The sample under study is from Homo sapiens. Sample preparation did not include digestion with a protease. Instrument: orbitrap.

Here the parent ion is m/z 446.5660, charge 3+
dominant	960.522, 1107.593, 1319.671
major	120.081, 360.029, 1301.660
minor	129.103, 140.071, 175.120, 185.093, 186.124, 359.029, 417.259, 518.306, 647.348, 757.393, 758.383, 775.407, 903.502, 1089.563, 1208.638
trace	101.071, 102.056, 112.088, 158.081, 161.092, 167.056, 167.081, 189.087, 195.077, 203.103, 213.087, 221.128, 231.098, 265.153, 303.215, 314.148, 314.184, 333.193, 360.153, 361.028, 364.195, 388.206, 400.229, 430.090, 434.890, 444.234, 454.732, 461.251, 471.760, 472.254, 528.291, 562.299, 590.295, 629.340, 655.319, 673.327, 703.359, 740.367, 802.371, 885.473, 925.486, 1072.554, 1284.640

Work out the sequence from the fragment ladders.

Precursor (3+) at m/z 446.5660: neutral mass 1336.676 Da.

We read the y series from the C-terminus, starting from water plus a proton (19.018):
y1 175.120: +156.102 = R
y2 303.215: +128.095 = K
y3 417.259: +114.044 = N
y4 518.306: +101.047 = T
y5 647.348: +129.042 = E
y6 775.407: +128.059 = Q
y7 903.502: +128.095 = K
y8 960.522: +57.020 = G
y9 1107.593: +147.071 = F
y10 1208.638: +101.045 = T
Intact peptide (MH+) less the final y ion: 129.05 = E

Record: peptide ETFGKQETNKR, matched; mass 1336.674 Da, calculated.

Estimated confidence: very high, 99%
Ion assignments: 175.120 (y_1), 303.215 (y_2), 417.259 (y_3), 518.306 (y_4), 647.348 (y_5), 775.407 (y_6), 388.206 (y_6++), 903.502 (y_7), 960.522 (y_8), 1107.593 (y_9), 1208.638 (y_10), 231.098 (b_2), 400.229 (y_3-NH3), 629.340 (y_5-H2O), 757.393 (y_6-H2O), 758.383 (y_6-NH3), 471.760 (y_8-H2O++), 472.254 (y_8-NH3++), 213.087 (b_2-H2O), 360.153 (b_3-H2O), 673.327 (b_6-H2O), 802.371 (b_7-H2O), 102.056 (a_1), 203.103 (a_2), 186.124 (int GK), 314.184 (int GKQ), 333.193 (int FGK), 461.251 (int FGKQ), 101.071 (immonium Q), 112.088 (immonium R-NH3), 120.081 (immonium F)